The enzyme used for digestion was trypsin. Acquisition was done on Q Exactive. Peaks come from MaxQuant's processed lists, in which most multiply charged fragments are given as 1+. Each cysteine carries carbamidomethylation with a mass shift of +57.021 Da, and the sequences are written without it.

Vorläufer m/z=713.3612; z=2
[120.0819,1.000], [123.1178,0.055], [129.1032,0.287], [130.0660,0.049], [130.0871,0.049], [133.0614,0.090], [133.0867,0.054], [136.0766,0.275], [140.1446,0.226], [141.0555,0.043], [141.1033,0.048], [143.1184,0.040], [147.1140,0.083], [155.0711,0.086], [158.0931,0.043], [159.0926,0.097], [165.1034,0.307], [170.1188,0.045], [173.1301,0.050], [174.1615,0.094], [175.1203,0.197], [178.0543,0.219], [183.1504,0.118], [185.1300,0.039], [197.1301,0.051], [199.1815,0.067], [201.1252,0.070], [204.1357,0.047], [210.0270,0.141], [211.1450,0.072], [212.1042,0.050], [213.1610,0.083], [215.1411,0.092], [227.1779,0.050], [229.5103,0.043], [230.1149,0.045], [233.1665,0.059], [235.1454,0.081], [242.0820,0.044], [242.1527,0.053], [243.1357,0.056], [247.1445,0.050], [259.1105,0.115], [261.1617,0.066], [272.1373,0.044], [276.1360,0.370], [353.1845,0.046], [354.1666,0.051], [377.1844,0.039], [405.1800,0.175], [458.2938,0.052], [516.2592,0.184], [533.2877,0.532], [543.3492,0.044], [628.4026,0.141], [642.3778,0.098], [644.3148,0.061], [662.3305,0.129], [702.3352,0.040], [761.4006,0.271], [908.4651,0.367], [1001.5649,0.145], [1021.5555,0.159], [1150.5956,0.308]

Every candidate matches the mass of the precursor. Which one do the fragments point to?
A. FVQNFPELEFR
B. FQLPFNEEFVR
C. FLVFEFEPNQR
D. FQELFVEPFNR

Choose D, FQELFVEPFNR.

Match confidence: very strong
Ion assignments:
* 120.08 = imm F
* 533.29 = y4+
* 276.14 = b2+
* 908.47 = y7+
* 1150.60 = y9+
* 761.40 = y6+
* 175.12 = y1+
* 516.26 = y4-NH3+
* 405.18 = b3+
* 1021.56 = y8+
* 662.33 = y5+
* 259.11 = b2-NH3+
* 215.14 = internal EL-CO
* 261.16 = internal LF
* 644.31 = y5-H2O+
* 233.17 = internal LF-CO
* 243.14 = internal EL
* 247.14 = internal FV
* 272.14 = y2-NH3+
* 158.09 = y1-NH3+
* 377.18 = a3+